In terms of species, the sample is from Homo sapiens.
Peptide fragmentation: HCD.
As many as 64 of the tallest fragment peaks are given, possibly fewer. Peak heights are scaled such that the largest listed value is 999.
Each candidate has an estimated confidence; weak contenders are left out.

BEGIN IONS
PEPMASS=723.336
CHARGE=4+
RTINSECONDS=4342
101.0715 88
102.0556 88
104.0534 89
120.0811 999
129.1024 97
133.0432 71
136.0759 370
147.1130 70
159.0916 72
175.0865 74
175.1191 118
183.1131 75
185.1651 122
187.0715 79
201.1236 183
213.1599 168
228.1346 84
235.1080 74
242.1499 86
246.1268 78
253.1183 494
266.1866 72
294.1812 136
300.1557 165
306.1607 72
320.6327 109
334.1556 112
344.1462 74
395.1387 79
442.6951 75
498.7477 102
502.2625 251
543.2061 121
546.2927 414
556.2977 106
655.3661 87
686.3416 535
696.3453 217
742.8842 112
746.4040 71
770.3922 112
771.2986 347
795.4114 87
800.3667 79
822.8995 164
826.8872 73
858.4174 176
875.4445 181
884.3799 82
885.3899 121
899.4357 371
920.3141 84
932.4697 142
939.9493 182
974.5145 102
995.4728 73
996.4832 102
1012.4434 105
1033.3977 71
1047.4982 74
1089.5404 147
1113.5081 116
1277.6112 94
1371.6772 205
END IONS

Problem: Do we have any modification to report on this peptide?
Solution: Yes, list carbamidomethylation on C2 and carbamidomethylation on C12.

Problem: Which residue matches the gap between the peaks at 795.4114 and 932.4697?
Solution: Gap 137.0583: histidine (H), residue mass 137.0589.

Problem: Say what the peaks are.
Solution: Imm-Q at 101.0715 | Imm-E at 102.0556 | Imm-M at 104.0534 | Imm-C(cam) at 133.0432 | Imm-Y at 136.0759 | y1+ at 175.1191 | YAC[Carbamidomethyl] internal at 395.1387 | y4+ at 502.2625 | b5+ at 543.2061 | y12++ at 686.3416 | y6+ at 696.3453 | y13++ at 742.8842 | b7+ at 771.2986 | y7+ at 795.4114 | y14++ at 822.8995 | y15++ at 858.4174 | b8+ at 884.3799 | y8+ at 932.4697 | y16++ at 939.9493 | y17-NH3++ at 995.4728 | b9+ at 1012.4434 | y9+ at 1047.4982 | y12+ at 1371.6772

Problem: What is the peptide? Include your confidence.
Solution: MC[Carbamidomethyl]GPPPMIQYAC[Carbamidomethyl]LPNLDHVGHPTER (0.99)

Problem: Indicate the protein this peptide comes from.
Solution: NADH-cytochrome b5 reductase 3 (CYB5R3, P00387), residues 273 to 297.

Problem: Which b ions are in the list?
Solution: b5, b7, b8 and b9.

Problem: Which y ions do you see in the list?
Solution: y1, y4, y6, y7, y8, y9, y12, y13, y14, y15 and y16.

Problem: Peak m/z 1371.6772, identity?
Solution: At m/z 1371.6772 the ion is y12+, which denotes the last 12 residues (PNLDHVGHPTER), charge 1+.